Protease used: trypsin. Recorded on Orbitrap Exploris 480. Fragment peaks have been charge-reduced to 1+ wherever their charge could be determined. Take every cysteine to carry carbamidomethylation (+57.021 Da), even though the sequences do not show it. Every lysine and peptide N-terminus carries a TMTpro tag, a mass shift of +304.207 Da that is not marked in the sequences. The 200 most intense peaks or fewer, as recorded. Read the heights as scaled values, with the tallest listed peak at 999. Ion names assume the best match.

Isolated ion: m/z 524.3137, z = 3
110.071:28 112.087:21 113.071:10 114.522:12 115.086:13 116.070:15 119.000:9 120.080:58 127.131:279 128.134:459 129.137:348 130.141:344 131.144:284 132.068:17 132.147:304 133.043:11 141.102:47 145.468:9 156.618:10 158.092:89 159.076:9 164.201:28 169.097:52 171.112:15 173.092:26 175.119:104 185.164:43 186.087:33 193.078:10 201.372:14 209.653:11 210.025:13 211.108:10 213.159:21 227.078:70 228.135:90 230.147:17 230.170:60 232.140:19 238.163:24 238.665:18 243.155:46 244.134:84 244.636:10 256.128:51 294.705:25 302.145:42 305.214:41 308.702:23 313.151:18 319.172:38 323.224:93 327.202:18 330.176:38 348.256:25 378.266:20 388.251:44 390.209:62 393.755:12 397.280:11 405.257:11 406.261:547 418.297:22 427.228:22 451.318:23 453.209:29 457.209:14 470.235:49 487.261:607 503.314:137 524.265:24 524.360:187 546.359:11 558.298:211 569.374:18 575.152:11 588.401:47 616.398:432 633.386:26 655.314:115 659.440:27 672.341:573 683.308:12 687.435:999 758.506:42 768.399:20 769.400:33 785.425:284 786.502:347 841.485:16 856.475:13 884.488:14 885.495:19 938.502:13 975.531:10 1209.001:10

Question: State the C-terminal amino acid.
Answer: Arginine, i.e. R.

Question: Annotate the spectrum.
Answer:
175.119 → y1 +R
232.140 → y2 +G
319.172 → y3 +S
390.209 → y4 +A
487.261 → y5 +P
244.134 → y5 2+
558.298 → y6 +A
672.341 → y7 +N
785.425 → y8 +I
884.488 → y9 +V
406.261 → b1 +T
503.314 → b2 +P
616.398 → b3 +L
687.435 → b4 +A
786.502 → b5 +V
158.092 → y1-NH3
302.145 → y3-NH3
470.235 → y5-NH3
655.314 → y7-NH3
768.399 → y8-NH3
938.502 → y10-NH3
378.266 → a1
588.401 → a3
659.440 → a4
758.506 → a5
141.102 → int(AP-CO)
159.076 → int(AS)
169.097 → int(AP)
171.112 → int(AV)
185.164 → int(VI-CO)
186.087 → int(NA)
213.159 → int(VI)
228.135 → int(IN)
256.128 → int(PAS)
313.151 → int(PASG)
327.202 → int(VIN)
397.280 → int(LAVI)
112.087 → imm(R-NH3)
305.214 → intact tag
127.131 → tag reporter
128.134 → tag reporter
129.137 → tag reporter
130.141 → tag reporter
131.144 → tag reporter
132.147 → tag reporter
244.636 → y5 2+ isotope

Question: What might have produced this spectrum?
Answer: TPLAVINAPASGR (very strong, 99%)

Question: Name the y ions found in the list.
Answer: y1, y2, y3, y4, y5, y6, y7, y8 and y9.